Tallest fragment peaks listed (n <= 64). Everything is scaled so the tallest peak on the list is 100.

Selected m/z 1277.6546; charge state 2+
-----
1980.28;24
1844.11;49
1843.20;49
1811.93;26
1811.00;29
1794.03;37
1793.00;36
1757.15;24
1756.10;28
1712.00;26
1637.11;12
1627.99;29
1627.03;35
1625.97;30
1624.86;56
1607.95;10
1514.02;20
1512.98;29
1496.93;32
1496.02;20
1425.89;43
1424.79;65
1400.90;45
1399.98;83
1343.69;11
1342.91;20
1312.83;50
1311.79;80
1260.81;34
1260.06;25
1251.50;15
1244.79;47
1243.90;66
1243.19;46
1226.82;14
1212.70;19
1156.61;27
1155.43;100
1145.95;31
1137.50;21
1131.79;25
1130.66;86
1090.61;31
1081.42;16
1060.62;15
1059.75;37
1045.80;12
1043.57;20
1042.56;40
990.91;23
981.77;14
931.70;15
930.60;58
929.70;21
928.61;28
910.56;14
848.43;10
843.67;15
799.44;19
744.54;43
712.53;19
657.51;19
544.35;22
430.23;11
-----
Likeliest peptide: FVEAQHSENLGVIAESVSLNFQK(+8.01) - 0.99
Molecular formula: C107[13C]6H176N28[15N]2O37; Precursor mass error: -0.3 ppm; Intensity explained: 81%; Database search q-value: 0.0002; Neutral mass: 2553.295 Da; Residues whose order the peaks leave open: F1-Q5, F21-K23
Interpreted peaks:
-----
1980.28;24 "y_18"
1844.11;49 "y_17 isotope"
1843.20;49 "y_17"
1811.93;26 "b_17 isotope"
1811.00;29 "b_17"
1794.03;37 "b_17-H2O isotope"
1793.00;36 "b_17-H2O"
1757.15;24 "y_16 isotope"
1756.10;28 "y_16"
1712.00;26 "b_16"
1637.11;12 "unassigned"
1627.99;29 "y_15 isotope"
1627.03;35 "y_15"
1625.97;30 "b_15 isotope"
1624.86;56 "b_15"
1607.95;10 "b_15-NH3"
1514.02;20 "y_14 isotope"
1512.98;29 "y_14"
1496.93;32 "unassigned"
1496.02;20 "y_14-NH3 or b_14"
1425.89;43 "b_13 isotope"
1424.79;65 "b_13"
1400.90;45 "y_13 isotope"
1399.98;83 "y_13"
1343.69;11 "unassigned"
1342.91;20 "y_12"
1312.83;50 "b_12 isotope"
1311.79;80 "b_12"
1260.81;34 "unassigned"
1260.06;25 "unassigned"
1251.50;15 "unassigned"
1244.79;47 "y_11 isotope"
1243.90;66 "y_11"
1243.19;46 "unassigned"
1226.82;14 "y_11-NH3"
1212.70;19 "b_11"
1156.61;27 "unassigned"
1155.43;100 "unassigned"
1145.95;31 "unassigned"
1137.50;21 "b_10-H2O"
1131.79;25 "y_10 isotope"
1130.66;86 "y_10"
1090.61;31 "unassigned"
1081.42;16 "unassigned"
1060.62;15 "y_9 isotope"
1059.75;37 "y_9"
1045.80;12 "y_19-H2O(2+)"
1043.57;20 "b_9 isotope"
1042.56;40 "b_9"
990.91;23 "y_18(2+)"
981.77;14 "y_18-H2O(2+)"
931.70;15 "y_8 isotope"
930.60;58 "y_8"
929.70;21 "b_8 isotope"
928.61;28 "b_8"
910.56;14 "b_8-H2O"
848.43;10 "unassigned"
843.67;15 "y_7"
799.44;19 "b_7"
744.54;43 "y_6"
712.53;19 "b_6"
657.51;19 "y_5"
544.35;22 "y_4"
430.23;11 "y_3"
-----

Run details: Species sampled: Staphylococcus aureus subsp. aureus str. Newman. The digestion used trypsin. Fragment m/z values are accurate only to about 0.5.